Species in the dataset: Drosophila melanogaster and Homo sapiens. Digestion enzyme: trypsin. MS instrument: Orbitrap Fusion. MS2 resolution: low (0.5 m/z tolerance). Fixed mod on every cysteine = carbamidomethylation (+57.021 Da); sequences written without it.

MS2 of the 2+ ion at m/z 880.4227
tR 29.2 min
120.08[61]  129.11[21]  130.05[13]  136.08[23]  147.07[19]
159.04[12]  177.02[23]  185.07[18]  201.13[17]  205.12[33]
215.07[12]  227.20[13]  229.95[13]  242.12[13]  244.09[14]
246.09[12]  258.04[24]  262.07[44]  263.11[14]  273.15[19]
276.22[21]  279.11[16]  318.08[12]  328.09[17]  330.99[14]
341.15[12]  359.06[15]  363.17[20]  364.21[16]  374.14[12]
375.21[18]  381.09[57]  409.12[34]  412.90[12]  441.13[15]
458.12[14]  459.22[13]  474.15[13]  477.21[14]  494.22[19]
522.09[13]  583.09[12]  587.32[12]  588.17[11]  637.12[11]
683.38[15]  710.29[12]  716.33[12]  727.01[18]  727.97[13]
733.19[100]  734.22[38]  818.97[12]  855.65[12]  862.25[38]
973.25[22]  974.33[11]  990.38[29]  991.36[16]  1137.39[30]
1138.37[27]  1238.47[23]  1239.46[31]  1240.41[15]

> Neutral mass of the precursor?
M = (m/z − 1.00728) × 2 = 1758.831 Da.

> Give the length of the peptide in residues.
15 residues.

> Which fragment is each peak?
147.07 (y1), 276.22 (y2), 375.21 (y3), 733.19 (y6), 862.25 (y7), 990.38 (y8), 1137.39 (y9), 1238.47 (y10), 205.12 (b2), 262.07 (b3), 409.12 (b4), 522.09 (b5), 129.11 (y1-18), 258.04 (y2-18), 244.09 (b3-18), 177.02 (a2), 381.09 (a4), 494.22 (a5), 120.08 (imm(F)), 734.22 (y6 isotope), 991.36 (y8 isotope), 1138.37 (y9 isotope)

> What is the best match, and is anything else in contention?
GFGFITFQEPCTVEK
P(correct): 99%